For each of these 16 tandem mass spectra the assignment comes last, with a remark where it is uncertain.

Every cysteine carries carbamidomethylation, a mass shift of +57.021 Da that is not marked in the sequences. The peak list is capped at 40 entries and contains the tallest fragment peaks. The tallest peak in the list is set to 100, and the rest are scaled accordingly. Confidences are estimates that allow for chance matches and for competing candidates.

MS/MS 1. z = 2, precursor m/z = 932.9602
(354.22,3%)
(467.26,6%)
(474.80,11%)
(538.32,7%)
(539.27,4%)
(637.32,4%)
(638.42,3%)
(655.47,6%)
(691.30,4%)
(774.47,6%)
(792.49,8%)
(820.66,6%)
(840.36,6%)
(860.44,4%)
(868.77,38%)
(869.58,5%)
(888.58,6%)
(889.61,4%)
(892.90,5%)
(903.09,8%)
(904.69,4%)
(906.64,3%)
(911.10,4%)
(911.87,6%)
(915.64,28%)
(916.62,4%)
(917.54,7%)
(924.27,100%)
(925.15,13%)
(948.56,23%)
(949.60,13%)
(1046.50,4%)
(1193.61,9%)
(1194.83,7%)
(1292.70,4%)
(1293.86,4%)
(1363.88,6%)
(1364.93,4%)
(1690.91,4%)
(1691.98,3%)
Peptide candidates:
1. EGGQIAVFDATNTTRER (probable)
Modifications: none | Theoretical neutral mass: 1863.9075 Da | Explained intensity: 69% | Protein's organism: Mus musculus
Interpreted peaks: y(8)+ at 948.56, y(8)++ at 474.80, y(15)++ at 840.36, y(16)++ at 868.77, b(7)+ at 655.47, b(9)+ at 917.54, b(16)+ at 1690.91, y(7)-NH3+ at 860.44, y(9)-NH3+ at 1046.50, y(10)-NH3+ at 1193.61, y(11)-NH3+ at 1292.70, y(12)-NH3+ at 1363.88, b(4)-H2O+ at 354.22, b(5)-H2O+ at 467.26, b(6)-H2O+ at 538.32, b(7)-H2O+ at 637.32, a(8)+ at 774.47, precursor-H2O++ at 924.27, y(8)+ 13C at 949.60, y(11)-NH3+ 13C at 1293.86, y(12)-NH3+ 13C at 1364.93, b(16)+ 13C at 1691.98

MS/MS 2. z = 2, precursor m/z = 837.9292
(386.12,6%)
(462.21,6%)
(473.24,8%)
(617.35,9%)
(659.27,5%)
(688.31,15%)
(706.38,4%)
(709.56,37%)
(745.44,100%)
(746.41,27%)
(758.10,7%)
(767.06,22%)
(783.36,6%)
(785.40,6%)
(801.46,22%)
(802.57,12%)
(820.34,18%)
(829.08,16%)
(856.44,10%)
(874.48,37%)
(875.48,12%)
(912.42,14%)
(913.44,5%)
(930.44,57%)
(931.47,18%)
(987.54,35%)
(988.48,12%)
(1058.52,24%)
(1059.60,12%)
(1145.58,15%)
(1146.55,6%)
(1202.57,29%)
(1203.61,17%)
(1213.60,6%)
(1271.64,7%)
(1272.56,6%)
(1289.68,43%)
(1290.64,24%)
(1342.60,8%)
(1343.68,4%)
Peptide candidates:
1. AADKSGSALEPSVESVK (confident)
Modifications: none | Theoretical neutral mass: 1673.8472 Da | Explained intensity: 92% | Protein's organism: Mus musculus
Interpreted peaks: y(4)+ at 462.21, y(7)+ at 745.44, y(8)+ at 874.48, y(9)+ at 987.54, y(10)+ at 1058.52, y(11)+ at 1145.58, y(12)+ at 1202.57, y(13)+ at 1289.68, y(14)++ at 709.56, y(15)++ at 767.06, b(4)+ at 386.12, b(5)+ at 473.24, b(7)+ at 617.35, b(8)+ at 688.31, b(9)+ at 801.46, b(10)+ at 930.44, b(13)+ at 1213.60, b(14)+ at 1342.60, y(8)-H2O+ at 856.44, y(13)-H2O+ at 1271.64, y(15)-H2O++ at 758.10, b(9)-H2O+ at 783.36, b(10)-H2O+ at 912.42, precursor-H2O++ at 829.08, y(7)+ 13C at 746.41, y(8)+ 13C at 875.48, b(10)+ 13C at 931.47, y(9)+ 13C at 988.48, y(10)+ 13C at 1059.60, y(11)+ 13C at 1146.55, y(12)+ 13C at 1203.61, y(13)+ 13C at 1290.64, b(14)+ 13C at 1343.68

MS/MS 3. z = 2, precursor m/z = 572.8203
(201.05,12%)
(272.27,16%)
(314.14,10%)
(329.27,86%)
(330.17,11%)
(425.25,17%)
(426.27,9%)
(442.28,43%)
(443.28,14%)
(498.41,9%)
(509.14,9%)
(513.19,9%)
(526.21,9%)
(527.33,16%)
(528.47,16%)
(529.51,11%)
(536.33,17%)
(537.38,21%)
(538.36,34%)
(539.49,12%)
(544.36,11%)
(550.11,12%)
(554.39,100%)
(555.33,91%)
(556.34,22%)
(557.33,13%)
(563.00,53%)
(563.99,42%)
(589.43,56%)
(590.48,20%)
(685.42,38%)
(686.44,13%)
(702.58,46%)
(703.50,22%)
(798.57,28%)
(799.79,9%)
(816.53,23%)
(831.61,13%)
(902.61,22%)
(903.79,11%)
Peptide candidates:
1. ELAELFLGPR (confident)
Modifications: none | Theoretical neutral mass: 1143.6288 Da | Explained intensity: 49% | Protein's organism: Mus musculus
Interpreted peaks: y(2)+ at 272.27, y(3)+ at 329.27, y(4)+ at 442.28, y(5)+ at 589.43, y(6)+ at 702.58, y(7)+ at 831.61, y(8)+ at 902.61, b(3)+ at 314.14, b(4)+ at 443.28, b(7)+ at 816.53, b(4)-H2O+ at 425.25, b(5)-H2O+ at 538.36, b(6)-H2O+ at 685.42, b(7)-H2O+ at 798.57, b(5)-H2O+ 13C at 539.49, y(5)+ 13C at 590.48, b(6)-H2O+ 13C at 686.44, y(8)+ 13C at 903.79

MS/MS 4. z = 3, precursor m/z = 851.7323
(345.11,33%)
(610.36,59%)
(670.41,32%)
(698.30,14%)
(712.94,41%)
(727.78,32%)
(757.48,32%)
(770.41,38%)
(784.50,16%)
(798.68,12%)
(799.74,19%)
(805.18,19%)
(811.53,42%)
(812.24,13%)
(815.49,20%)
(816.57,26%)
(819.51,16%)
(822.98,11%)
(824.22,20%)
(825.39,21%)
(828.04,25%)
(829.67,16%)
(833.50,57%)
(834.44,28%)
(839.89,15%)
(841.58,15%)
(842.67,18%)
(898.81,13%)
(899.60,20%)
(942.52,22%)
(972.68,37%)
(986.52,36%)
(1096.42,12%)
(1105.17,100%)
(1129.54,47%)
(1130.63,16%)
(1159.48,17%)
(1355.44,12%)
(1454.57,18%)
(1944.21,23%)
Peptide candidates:
1. DLSGPEASPSGMPEVLSECPPAPTK (probable)
Modifications: only the fixed ones | Theoretical neutral mass: 2552.1775 Da | Explained intensity: 61% | Protein's organism: Mus musculus
Interpreted peaks: y(3)+ at 345.11, y(6)+ at 610.36, y(7)+ at 770.41, y(8)+ at 899.60, y(9)+ at 986.52, y(13)++ at 712.94, y(17)++ at 898.81, y(18)++ at 942.52, b(7)+ at 670.41, b(8)+ at 757.48, b(12)+ at 1129.54, b(14)+ at 1355.44, b(15)+ at 1454.57, b(15)++ at 727.78, b(16)++ at 784.50, b(17)++ at 828.04, b(19)++ at 972.68, b(22)++ at 1105.17, y(16)-H2O++ at 841.58, b(12)+ 13C at 1130.63

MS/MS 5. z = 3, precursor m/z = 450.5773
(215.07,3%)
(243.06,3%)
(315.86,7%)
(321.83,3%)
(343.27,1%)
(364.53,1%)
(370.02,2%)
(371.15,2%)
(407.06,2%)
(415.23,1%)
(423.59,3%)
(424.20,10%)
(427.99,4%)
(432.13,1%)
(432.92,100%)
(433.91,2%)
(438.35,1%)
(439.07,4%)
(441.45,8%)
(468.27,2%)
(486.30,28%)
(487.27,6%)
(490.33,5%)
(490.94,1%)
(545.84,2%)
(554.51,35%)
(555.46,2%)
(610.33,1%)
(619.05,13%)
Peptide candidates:
1. LEKDQREYLR (probable)
Modifications: none | Theoretical neutral mass: 1348.7099 Da | Explained intensity: 81% | Protein's organism: Mus musculus
Interpreted peaks: y(6)++ at 432.92, y(7)++ at 490.33, y(8)++ at 554.51, y(8)+++ at 370.02, y(9)++ at 619.05, b(2)+ at 243.06, b(4)+ at 486.30, a(2)+ at 215.07, y(6)-NH3++ or y(6)-H2O++ at 424.20, b(4)+ 13C at 487.27

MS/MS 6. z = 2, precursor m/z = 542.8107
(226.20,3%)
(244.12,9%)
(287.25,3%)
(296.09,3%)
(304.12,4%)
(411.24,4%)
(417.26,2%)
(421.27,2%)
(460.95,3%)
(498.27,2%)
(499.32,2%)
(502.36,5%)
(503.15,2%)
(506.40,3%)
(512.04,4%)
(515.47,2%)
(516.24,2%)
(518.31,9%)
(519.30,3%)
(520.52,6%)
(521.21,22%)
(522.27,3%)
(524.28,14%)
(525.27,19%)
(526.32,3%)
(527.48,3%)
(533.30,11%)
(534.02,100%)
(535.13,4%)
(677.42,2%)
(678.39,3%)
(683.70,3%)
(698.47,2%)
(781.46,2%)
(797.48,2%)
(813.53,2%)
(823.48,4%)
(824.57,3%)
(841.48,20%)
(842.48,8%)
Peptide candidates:
1. FRLEPPTPK (probable)
Modifications: none | Theoretical neutral mass: 1083.6077 Da | Explained intensity: 62% | Protein's organism: Mus musculus
Interpreted peaks: y(2)+ at 244.12, b(2)+ at 304.12, b(3)+ at 417.26, b(7)+ at 841.48, y(2)-H2O+ at 226.20, y(5)-H2O+ at 521.21, b(2)-NH3+ at 287.25, b(7)-H2O+ at 823.48, a(4)+ at 518.31, precursor-H2O++ at 534.02, b(7)-H2O+ 13C at 824.57, b(7)+ 13C at 842.48

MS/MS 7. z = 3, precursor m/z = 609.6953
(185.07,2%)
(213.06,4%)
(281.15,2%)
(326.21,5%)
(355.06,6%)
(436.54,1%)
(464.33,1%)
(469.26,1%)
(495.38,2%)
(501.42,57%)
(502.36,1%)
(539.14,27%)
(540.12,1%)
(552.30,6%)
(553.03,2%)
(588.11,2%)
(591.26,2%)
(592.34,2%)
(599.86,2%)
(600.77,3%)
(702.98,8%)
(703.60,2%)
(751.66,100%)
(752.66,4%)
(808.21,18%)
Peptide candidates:
1. VLLPPPPADKPAEKQVK (probable)
Modifications: none | Theoretical neutral mass: 1826.0666 Da | Explained intensity: 85% | Protein's organism: Mus musculus
Interpreted peaks: y(13)++ at 702.98, y(14)++ at 751.66, y(14)+++ at 501.42, y(15)++ at 808.21, y(15)+++ at 539.14, b(2)+ at 213.06, b(3)+ at 326.21

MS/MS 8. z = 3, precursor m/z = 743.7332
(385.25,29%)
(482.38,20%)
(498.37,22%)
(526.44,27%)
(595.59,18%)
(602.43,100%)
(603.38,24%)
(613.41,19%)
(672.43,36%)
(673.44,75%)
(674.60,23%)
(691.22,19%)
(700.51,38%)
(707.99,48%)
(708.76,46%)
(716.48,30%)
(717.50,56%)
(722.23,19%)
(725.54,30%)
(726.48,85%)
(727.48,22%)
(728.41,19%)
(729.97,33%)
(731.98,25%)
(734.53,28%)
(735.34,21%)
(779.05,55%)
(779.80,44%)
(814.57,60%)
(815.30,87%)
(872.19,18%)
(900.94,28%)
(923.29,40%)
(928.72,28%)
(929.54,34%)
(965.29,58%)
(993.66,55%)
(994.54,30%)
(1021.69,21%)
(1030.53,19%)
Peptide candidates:
1. SLLAPASETVFGLGAAAAPTSAAR (possible)
Interpreted peaks: y(6)+ at 602.43, y(7)+ at 673.44, y(9)+ at 815.30, y(20)++ at 923.29, b(4)+ at 385.25, b(5)+ at 482.38, b(14)++ at 672.43, b(15)++ at 707.99, b(17)++ at 779.05, b(18)++ at 814.57, b(16)-H2O++ at 734.53, y(6)+ 13C at 603.38, y(7)+ 13C at 674.60

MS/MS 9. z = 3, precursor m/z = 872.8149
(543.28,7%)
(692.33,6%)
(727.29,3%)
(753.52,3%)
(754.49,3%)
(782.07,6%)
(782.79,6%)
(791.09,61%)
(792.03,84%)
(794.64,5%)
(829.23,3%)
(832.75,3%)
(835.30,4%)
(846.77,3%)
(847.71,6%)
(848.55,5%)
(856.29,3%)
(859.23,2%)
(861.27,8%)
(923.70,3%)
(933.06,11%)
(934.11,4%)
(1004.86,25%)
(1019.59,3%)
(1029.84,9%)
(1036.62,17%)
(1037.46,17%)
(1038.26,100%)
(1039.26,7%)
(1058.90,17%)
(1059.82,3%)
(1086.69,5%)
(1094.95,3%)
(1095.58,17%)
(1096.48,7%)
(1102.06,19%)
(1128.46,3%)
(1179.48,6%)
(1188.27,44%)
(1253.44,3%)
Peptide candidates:
1. LEGQDPLLGLPPRVEIEANKSVNK (possible)
Interpreted peaks: y(14)++ at 791.09, y(15)++ at 847.71, y(20)++ at 1095.58, y(22)+++ at 792.03, b(5)+ at 543.28, b(7)+ at 753.52, b(10)+ at 1036.62, b(10)-NH3+ at 1019.59

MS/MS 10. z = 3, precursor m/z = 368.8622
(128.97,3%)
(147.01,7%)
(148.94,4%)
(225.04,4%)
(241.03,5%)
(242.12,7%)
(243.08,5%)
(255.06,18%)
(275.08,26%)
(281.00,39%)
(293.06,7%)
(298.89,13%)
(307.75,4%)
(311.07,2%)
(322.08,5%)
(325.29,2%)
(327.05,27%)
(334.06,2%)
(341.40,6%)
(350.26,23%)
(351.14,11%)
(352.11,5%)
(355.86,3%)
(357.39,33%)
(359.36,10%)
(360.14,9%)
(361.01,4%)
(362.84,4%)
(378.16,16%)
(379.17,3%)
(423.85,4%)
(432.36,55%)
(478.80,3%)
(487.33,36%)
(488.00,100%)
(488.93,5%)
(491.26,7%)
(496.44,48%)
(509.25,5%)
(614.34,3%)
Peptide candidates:
1. LQKDEICAK (confident)
Modifications: only the fixed ones | Theoretical neutral mass: 1103.5645 Da | Explained intensity: 36% | Protein's organism: Mus musculus
Interpreted peaks: y(1)+ at 147.01, y(3)+ at 378.16, y(4)+ at 491.26, y(7)++ at 432.36, y(8)++ at 496.44, b(2)+ at 242.12, b(5)+ at 614.34, b(5)++ at 307.75, y(6)-H2O++ at 359.36, y(8)-H2O++ at 487.33, b(5)-H2O++ at 298.89, y(3)+ 13C at 379.17

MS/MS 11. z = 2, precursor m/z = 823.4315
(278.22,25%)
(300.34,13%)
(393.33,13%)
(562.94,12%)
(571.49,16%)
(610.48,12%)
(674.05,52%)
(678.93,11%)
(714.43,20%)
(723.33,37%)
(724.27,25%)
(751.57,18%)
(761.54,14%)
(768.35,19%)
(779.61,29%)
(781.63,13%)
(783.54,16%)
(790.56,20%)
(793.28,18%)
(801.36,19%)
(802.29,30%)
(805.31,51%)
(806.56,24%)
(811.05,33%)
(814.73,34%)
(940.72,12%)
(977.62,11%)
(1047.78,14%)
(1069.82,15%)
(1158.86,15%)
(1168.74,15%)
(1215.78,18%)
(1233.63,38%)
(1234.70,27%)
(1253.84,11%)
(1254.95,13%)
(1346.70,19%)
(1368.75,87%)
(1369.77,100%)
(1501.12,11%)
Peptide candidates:
1. TVVIGEQEQRIDMK (confident)
Modifications: none | Theoretical neutral mass: 1644.8505 Da | Explained intensity: 40% | Protein's organism: Mus musculus
Interpreted peaks: y(2)+ at 278.22, y(3)+ at 393.33, y(6)+ at 790.56, y(10)+ at 1233.63, y(11)+ at 1346.70, y(11)++ at 674.05, y(12)++ at 723.33, b(3)+ at 300.34, b(11)+ at 1253.84, b(12)+ at 1368.75, y(12)-H2O++ at 714.43, precursor-H2O++ at 814.73, y(10)+ 13C at 1234.70

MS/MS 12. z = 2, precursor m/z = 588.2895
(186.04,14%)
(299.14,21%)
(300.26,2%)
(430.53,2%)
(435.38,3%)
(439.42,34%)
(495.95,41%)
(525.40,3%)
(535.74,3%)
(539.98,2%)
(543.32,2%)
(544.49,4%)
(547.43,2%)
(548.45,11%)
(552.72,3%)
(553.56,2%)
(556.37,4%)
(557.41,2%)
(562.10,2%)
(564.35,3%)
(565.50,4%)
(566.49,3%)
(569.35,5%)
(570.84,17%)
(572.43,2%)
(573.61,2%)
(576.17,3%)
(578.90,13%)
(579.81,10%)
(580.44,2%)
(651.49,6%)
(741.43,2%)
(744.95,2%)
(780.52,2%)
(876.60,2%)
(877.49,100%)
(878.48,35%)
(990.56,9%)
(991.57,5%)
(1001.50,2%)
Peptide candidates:
1. GQLPESELM[Oxidation]R (confident)
Modifications: oxidation on M9 | Theoretical neutral mass: 1174.5652 Da | Explained intensity: 73% | Protein's organism: Mus musculus
Interpreted peaks: y(3)+ at 435.38, y(4)+ at 564.35, y(5)+ at 651.49, y(6)+ at 780.52, y(7)+ at 877.49, y(7)++ at 439.42, y(8)+ at 990.56, y(8)++ at 495.95, b(2)+ at 186.04, b(3)+ at 299.14, b(5)+ at 525.40, b(7)+ at 741.43, b(9)+ at 1001.50, y(7)+ 13C at 878.48, y(8)+ 13C at 991.57

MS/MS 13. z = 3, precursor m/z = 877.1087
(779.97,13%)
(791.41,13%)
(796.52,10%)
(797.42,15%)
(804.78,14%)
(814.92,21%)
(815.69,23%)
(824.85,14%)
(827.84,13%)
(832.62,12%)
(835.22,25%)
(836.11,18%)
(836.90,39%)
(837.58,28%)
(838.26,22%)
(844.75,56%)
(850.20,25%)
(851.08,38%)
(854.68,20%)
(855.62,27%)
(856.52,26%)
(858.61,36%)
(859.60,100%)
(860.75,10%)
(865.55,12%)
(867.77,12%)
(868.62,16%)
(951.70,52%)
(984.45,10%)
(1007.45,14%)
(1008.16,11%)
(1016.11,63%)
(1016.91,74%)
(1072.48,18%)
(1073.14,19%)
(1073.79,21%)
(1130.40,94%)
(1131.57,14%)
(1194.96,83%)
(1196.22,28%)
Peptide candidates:
1. AGIEDIETLENLSLDQHSKKM[Oxidation]NK (probable)
Modifications: oxidation on M21 | Theoretical neutral mass: 2628.3065 Da | Explained intensity: 33% | Protein's organism: Mus musculus
Interpreted peaks: y(13)++ at 779.97, y(14)++ at 844.75, y(16)++ at 951.70, y(17)++ at 1016.11, y(18)++ at 1072.48, y(19)++ at 1130.40, y(20)++ at 1194.96

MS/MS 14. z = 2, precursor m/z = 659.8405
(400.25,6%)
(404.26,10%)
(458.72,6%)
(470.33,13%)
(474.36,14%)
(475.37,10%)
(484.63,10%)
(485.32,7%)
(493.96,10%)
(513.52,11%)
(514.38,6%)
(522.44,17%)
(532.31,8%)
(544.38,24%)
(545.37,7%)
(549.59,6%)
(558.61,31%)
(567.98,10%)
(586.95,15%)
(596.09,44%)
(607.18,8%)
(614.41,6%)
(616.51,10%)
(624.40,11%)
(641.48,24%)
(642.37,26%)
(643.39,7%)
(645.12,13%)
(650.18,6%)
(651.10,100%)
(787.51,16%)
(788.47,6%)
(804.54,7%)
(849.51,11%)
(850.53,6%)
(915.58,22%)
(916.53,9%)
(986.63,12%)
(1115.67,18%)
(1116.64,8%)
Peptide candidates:
1. SPREPGYKAEGK (confident)
Modifications: none | Theoretical neutral mass: 1317.6677 Da | Explained intensity: 54% | Protein's organism: Mus musculus
Interpreted peaks: y(4)+ at 404.26, y(5)+ at 532.31, y(8)+ at 849.51, y(10)++ at 567.98, y(11)++ at 616.51, b(4)+ at 470.33, b(6)+ at 624.40, b(7)+ at 787.51, b(8)+ at 915.58, b(9)+ at 986.63, b(9)++ at 493.96, b(10)+ at 1115.67, b(10)++ at 558.61, b(11)++ at 586.95, precursor-H2O++ at 651.10, b(7)+ 13C at 788.47, y(8)+ 13C at 850.53, b(8)+ 13C at 916.53

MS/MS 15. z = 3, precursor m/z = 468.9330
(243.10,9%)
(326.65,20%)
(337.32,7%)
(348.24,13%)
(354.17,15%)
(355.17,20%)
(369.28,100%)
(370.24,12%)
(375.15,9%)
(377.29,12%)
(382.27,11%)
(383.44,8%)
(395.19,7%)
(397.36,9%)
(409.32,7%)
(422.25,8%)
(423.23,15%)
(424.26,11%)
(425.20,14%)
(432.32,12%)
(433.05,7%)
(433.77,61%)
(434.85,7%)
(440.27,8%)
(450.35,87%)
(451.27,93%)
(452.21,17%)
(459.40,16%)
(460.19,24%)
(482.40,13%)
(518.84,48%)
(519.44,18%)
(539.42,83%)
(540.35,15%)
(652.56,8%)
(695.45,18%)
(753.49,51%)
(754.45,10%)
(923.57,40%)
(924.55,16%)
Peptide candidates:
1. LEGQDPLLGLPPR (confident)
Modifications: none | Theoretical neutral mass: 1403.7773 Da | Explained intensity: 52% | Protein's organism: Mus musculus
Interpreted peaks: y(3)+ at 369.28, y(4)+ at 482.40, y(5)+ at 539.42, y(6)+ at 652.56, y(6)++ at 326.65, b(2)+ at 243.10, b(7)+ at 753.49, b(7)++ at 377.29, b(8)++ at 433.77, b(9)+ at 923.57, b(10)++ at 518.84, y(3)+ 13C at 370.24, y(5)+ 13C at 540.35, b(7)+ 13C at 754.45, b(9)+ 13C at 924.55

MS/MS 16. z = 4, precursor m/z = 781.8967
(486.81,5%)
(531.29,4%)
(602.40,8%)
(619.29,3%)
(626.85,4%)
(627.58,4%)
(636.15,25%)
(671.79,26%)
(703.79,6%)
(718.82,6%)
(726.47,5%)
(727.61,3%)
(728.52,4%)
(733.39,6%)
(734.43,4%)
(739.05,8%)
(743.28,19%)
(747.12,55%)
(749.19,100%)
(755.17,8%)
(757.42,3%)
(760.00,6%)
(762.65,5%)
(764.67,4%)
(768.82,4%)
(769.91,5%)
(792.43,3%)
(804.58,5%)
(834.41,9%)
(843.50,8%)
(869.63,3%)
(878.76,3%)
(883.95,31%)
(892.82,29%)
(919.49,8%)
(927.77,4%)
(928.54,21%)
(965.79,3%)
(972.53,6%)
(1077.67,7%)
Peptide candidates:
1. LVQSTDGYAGHVIIETVAPNSPAAMADLQR (probable)
Modifications: none | Theoretical neutral mass: 3123.5659 Da | Explained intensity: 26% | Protein's organism: Mus musculus
Interpreted peaks: y(4)+ at 531.29, y(5)+ at 602.40, y(6)+ at 733.39, y(7)+ at 804.58, y(9)+ at 972.53, y(12)++ at 636.15, b(15)++ at 792.43, b(13)++ or y(13)++ at 671.79, b(16)-H2O++ or b(16)-NH3++ at 834.41, y(17)++ or b(17)++ at 892.82

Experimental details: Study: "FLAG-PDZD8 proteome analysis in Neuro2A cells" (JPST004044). In terms of species, the sample is from Mus musculus. The study identifies proteins that associate with PDZD8 in mouse neuroblastoma Neuro2A cells. FLAG-PDZD8 complexes were immunopurified from cells stably expressing FLAG-PDZD8 or a control vector, and peptides found in the control were subtracted to define PDZD8 interactors. FLAG immunopurification from whole cell extracts, SDS-PAGE with silver staining, shotgun LC-MS/MS on an LTQ Orbitrap. enzyme=trypsin. Instrument | LTQ Orbitrap. Low-resolution MS/MS; allow 0.5 m/z on fragment masses.